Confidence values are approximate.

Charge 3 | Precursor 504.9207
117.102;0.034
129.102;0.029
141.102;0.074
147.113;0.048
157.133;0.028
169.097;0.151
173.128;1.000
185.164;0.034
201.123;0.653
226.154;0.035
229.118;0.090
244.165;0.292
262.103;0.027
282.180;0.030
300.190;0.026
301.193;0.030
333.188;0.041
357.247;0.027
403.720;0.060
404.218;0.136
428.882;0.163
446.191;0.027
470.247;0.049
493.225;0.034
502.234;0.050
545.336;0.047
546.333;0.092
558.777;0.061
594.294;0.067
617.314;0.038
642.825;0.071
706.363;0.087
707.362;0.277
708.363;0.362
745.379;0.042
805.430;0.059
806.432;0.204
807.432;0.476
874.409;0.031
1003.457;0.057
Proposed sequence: VEPAIEEQFHTGR
Posterior probability: 99%
Modified residues: none
Molecular formula: C66H101N19O22
Monoisotopic mass: 1511.7369 Da
Precursor error: +2.3 ppm
Explained intensity: 29%
Source protein: 40S ribosomal protein S8 (PSYICH_LOCUS3576, A0A9P0GAX2)
Location: 158-170
Taxon: Psylliodes chrysocephalus
Residues whose order the peaks leave open: V1-E2, T11-R13
Ion assignments: 201.123 [a2] | 229.118 [b2] | 282.180 [internal PAI] | 333.188 [y3] | 428.882 [y11^3+] | 470.247 [y4] | 493.225 [y8-H2O^2+] | 502.234 [y8^2+] | 558.777 [y9^2+] | 594.294 [y10^2+] | 617.314 [y5] | 642.825 [y11^2+] | 745.379 [y6] | 874.409 [y7] | 1003.457 [y8]

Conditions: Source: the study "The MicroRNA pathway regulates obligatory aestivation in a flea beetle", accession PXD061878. The sample derives from Psylliodes chrysocephalus. Sample conditions: material: whole body, adult females (pool of 4). Proteins were subjected to digestion with trypsin. MS/MS on Q Exactive, fragmentation by HCD.